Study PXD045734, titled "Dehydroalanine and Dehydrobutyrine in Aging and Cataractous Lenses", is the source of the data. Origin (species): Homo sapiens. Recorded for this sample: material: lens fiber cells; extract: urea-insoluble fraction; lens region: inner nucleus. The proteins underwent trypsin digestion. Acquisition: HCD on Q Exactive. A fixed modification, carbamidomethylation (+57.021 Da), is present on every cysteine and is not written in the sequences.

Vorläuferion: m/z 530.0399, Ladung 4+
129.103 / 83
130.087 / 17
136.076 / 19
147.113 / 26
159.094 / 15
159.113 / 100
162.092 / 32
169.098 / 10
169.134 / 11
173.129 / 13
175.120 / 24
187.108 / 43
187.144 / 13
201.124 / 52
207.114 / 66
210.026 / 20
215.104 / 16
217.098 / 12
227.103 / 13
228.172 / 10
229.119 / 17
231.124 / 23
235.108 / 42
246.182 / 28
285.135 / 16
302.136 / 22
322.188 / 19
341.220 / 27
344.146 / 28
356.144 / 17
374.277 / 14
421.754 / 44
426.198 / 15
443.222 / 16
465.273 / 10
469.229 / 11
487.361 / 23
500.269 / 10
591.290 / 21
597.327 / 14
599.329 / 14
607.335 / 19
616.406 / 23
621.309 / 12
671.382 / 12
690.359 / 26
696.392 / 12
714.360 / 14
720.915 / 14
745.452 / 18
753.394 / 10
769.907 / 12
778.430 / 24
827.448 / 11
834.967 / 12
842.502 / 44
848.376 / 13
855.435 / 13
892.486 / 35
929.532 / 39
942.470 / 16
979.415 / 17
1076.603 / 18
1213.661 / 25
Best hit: FSVN[Deamidated]LDVKHFSPEELKVK
ID confidence: 0.98
Elemental formula: C98H153N23O29
Backbone bonds with an ion: 16 of 17
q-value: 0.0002
From protein: Alpha-crystallin B chain (CRYAB, P02511)
Residues: 75-92
Observed mass: 2116.130 Da
Residues whose order the peaks leave open: F1-S2
Peaks accounted for: y1 = 147.113, y2 = 246.182, y3 = 374.277, y4 = 487.361, y5 = 616.406, y6 = 745.452, y7 = 842.502, y7++ = 421.754, y8 = 929.532, y8++ = 465.273, y9 = 1076.603, y10 = 1213.661, y10++ = 607.335, y11++ = 671.382, y12++ = 720.915, y13++ = 778.430, y14++ = 834.967, y15++ = 892.486, b2 = 235.108, y1-H2O = 129.103, y1-NH3 = 130.087, y2-H2O = 228.172, b2-H2O = 217.098, a2 = 207.114, internal-SVN[Deamidated] = 302.136, internal-N[Deamidated]LD = 344.146, internal-PEE = 356.144, internal-PEEL = 469.229, internal-PEELK = 597.327, internal-PEELKV = 696.392